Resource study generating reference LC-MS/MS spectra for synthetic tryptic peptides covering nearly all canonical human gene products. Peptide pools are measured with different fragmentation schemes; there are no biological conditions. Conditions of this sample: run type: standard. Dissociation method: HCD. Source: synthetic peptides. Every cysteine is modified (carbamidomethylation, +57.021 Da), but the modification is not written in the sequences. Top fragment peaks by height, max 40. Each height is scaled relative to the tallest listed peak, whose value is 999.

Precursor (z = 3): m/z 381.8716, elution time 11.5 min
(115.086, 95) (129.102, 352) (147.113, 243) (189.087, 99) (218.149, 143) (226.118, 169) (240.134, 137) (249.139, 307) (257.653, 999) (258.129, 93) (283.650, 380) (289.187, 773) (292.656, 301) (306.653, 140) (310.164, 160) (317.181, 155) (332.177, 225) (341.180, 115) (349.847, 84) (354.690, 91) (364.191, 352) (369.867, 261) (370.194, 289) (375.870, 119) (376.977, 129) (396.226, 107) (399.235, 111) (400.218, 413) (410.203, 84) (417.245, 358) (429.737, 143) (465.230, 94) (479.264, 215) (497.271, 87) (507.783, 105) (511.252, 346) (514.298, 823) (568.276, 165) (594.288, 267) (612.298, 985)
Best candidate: EGVKDTPQAAK
Est. probability: 99%
Also possible: none close
Modified residues: none
Molecular formula: C48H82N14O18
Monoisotopic mass: 1142.5932 Da
Bond coverage: 7 of 10
Interpreted peaks:
y1-H2O	129.102
y1	147.113
y2	218.149
internal PQ	226.118
y5-NH3^2	249.139
y5^2	257.653
y3	289.187
b6-H2O^2	306.653
prec-H2O^3	375.870
b4-H2O	396.226
y4-H2O	399.235
y4-NH3	400.218
y4	417.245
y8^2	429.737
y5-NH3	497.271
y10^2	507.783
b5-H2O	511.252
y5	514.298
b6-H2O	612.298